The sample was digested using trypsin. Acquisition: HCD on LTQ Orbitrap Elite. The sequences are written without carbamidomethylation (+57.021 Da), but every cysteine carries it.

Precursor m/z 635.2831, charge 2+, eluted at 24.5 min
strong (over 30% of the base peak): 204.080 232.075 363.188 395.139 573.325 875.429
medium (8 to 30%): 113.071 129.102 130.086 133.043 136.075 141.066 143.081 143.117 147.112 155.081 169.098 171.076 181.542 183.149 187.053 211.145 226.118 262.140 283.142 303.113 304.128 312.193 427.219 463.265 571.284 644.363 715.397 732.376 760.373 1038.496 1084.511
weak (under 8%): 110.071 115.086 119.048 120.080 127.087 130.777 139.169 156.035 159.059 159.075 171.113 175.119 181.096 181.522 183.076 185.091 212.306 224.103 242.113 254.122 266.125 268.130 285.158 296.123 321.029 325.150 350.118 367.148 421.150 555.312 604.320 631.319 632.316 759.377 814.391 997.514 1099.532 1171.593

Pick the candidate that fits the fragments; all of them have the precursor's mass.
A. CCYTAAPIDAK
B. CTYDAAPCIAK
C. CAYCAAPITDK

CAYCAAPITDK, labeled C.

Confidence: 99%
Ion assignments: 204.080 a2, 573.325 y5, 232.075 b2, 395.139 b3, 363.188 y3, 875.429 y8, 715.397 y7, 136.075 Imm-Y, 644.363 y6, 133.043 a1, 1038.496 y9, 427.219 internal PITD, 303.113 internal CAA, 262.140 y2, 147.112 y1, 129.102 y1-H2O, 169.098 internal AP, 130.086 y1-NH3, 312.193 internal PIT, 143.081 internal AA, 211.145 internal PI, 183.149 internal PI-CO, 555.312 y5-H2O, 115.086 internal AA-CO